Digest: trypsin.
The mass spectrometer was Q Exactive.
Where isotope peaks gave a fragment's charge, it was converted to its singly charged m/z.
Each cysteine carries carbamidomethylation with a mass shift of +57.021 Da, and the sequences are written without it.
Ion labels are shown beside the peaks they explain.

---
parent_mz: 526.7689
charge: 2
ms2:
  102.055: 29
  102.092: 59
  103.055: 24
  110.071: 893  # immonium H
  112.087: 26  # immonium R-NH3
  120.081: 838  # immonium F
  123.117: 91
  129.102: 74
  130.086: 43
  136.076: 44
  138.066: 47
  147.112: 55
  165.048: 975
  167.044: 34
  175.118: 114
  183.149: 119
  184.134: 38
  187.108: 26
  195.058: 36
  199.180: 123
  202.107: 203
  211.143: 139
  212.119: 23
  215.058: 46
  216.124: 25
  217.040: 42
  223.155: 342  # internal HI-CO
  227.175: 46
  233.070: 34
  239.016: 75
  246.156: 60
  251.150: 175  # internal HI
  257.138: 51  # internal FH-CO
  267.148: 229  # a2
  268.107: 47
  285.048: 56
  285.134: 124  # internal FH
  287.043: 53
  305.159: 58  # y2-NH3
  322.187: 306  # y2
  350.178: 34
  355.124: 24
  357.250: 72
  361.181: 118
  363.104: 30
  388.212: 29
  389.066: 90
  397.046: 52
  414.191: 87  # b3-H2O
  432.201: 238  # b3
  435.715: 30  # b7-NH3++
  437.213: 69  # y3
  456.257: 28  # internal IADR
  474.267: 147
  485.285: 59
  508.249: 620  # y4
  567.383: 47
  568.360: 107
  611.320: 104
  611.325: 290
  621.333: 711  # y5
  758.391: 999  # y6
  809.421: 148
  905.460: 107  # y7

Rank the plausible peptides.
FFHIADRF, 99%

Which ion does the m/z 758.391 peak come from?
m/z 758.391 is due to y6, that is, the last 6 residues (HIADRF), charge 1+.